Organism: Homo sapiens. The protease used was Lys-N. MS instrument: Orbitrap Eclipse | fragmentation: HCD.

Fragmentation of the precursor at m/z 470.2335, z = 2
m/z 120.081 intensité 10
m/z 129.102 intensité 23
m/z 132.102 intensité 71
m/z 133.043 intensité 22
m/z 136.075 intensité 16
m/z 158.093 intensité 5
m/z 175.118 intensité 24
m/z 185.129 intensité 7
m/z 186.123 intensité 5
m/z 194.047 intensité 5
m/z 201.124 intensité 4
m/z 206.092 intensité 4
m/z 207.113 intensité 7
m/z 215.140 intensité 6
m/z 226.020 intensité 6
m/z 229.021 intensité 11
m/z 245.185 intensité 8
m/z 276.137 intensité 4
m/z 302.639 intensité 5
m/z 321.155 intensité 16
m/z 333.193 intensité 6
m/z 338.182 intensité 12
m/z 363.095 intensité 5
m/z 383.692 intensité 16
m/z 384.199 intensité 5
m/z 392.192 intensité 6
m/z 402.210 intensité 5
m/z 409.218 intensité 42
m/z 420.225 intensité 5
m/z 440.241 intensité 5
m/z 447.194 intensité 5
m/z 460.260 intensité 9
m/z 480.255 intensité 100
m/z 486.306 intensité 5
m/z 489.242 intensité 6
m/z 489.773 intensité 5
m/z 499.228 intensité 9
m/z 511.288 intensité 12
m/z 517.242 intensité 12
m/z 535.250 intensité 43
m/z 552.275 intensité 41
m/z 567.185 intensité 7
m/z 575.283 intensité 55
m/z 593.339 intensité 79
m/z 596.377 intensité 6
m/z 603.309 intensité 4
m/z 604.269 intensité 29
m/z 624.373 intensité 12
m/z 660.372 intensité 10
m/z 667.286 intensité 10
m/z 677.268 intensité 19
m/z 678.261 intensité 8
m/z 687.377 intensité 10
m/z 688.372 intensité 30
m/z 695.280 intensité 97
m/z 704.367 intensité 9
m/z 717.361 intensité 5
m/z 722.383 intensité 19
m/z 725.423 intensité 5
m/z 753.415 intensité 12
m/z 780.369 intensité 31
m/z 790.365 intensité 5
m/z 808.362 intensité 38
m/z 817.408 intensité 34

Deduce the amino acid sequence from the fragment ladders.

Precursor m/z 470.2335 at 2+ works out to 938.452 Da neutral mass.

b ions in order from the N-terminus, measured from a proton (1.007):
b2 186.123: +185.116 = a gap that fits G + K (order open)
b3 333.193: +147.070 = F
b4 420.225: +87.032 = S
b5 535.250: +115.025 = D
b6 695.280: +160.030 = C(+57.02)
b7 808.362: +113.082 = L/I
(MH+ - H2O) less the final b ion: 113.09 = L/I

Partial sequence: [185.116]FSDC[+57.0215]LL. L is written for L/I.

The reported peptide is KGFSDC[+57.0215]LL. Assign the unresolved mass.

KG weighs 185.116, for the gap of 185.116.
Whole peptide: calculated 938.453 Da, measured 938.452.

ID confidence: 99%
Ion assignments: y(1)+ = 132.102 | y(2)+ = 245.185 | b(2)+ = 186.123 | b(3)+ = 333.193 | b(4)+ = 420.225 | b(5)+ = 535.250 | b(6)+ = 695.280 | b(7)+ = 808.362 | b(4)-H2O+ = 402.210 | b(5)-H2O+ = 517.242 | b(6)-H2O+ = 677.268 | a(6)+ = 667.286 | a(7)+ = 780.369 | int(SDC[+57.0215]) = 363.095 | imm. F = 120.081 | imm. C(cam) = 133.043
Further peaks fit a co-eluting peptide: KM[+15.9949]ALDIEIAAYR, 3+, precursor 470.59. Ions: y(1)+ = 175.118 | b(2)+ = 276.137 | y(2)+ = 338.182 | y(3)+ = 409.218 | b(4)+ = 460.260 | y(4)+ = 480.255 | b(5)+ = 575.283 | y(5)+ = 593.339 | b(6)+ = 688.372 | y(6)+ = 722.383 | b(7)+ = 817.408